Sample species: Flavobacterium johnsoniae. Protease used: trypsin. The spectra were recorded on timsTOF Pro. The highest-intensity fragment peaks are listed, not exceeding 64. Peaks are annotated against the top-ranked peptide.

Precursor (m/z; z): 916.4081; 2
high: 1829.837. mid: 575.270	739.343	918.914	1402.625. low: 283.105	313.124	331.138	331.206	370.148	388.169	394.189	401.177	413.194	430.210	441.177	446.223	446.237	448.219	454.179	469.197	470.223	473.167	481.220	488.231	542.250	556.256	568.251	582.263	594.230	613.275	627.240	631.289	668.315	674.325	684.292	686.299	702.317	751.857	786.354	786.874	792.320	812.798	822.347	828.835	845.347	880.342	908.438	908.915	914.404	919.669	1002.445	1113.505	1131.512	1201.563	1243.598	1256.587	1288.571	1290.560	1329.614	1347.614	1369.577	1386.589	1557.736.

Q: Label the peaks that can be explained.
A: 331.206 y3, 446.237 y4, 575.270 y5, 1002.445 y8, 1201.563 y10, 1288.571 y11, 1402.625 y13, 331.138 b3, 430.210 b4, 631.289 b7, 702.317 b8, 1386.589 b13, 1113.505 y9-NH3, 786.354 y15-NH3++, 313.124 b3-H2O, 613.275 b7-H2O, 914.404 b10-NH3, 1369.577 b13-NH3, 674.325 a8

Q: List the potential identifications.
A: GWSVGGSAQTYYEN[Deamidated]GVR
Assignment confidence: 90%
Alternatives: none close

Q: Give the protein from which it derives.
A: RagB/SusD domain protein (Fjoh_2712, A5FGD1), residues 366 to 382.

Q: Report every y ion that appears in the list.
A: y3, y4, y5, y8, y10, y11 and y13.

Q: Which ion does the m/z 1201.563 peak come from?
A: The identity of the m/z 1201.563 peak is y10: the last 10 residues (AQTYYENGVR), charge 1+.